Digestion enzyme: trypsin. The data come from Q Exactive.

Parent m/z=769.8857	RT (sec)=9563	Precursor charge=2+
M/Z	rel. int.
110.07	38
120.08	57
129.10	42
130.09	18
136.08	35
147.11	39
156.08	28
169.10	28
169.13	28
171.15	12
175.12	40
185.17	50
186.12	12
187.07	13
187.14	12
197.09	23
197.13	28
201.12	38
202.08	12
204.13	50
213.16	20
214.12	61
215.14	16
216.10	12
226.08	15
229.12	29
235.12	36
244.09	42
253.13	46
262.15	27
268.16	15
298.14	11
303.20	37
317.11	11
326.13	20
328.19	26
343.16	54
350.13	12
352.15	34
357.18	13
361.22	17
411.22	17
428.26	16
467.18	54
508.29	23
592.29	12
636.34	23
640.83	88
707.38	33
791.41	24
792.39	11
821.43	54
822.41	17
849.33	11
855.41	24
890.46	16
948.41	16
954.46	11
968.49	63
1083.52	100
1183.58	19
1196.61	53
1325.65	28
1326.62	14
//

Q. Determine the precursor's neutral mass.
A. Using (m/z − 1.00728) × 2, the mass is 1537.757 Da.

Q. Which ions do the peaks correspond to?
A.
175.12: y1 +R
262.15: y2 +S
361.22: y3 +V
508.29: y4 +F
636.34: y5 +Q
707.38: y6 +A
821.43: y7 +N
968.49: y8 +F
1083.52: y9 +D
1196.61: y10 +L
1325.65: y11 +E
214.12: b2 +VN
343.16: b3 +E
197.09: b2-NH3
326.13: b3-NH3
186.12: a2
357.18: int(NEL)
120.08: imm F

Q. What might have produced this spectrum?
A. {"VNELDFNAQFVSR": "99%"}

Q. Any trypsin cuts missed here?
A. None were missed.

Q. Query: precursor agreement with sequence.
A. The m/z should be 769.8835 in theory, so the error is +2.8 ppm.

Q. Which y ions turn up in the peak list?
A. y1, y2, y3, y4, y5, y6, y7, y8, y9, y10 and y11.

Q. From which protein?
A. Multifunctional methyltransferase subunit TRM112-like protein (trmt112, Q503F3), residues 31 to 43.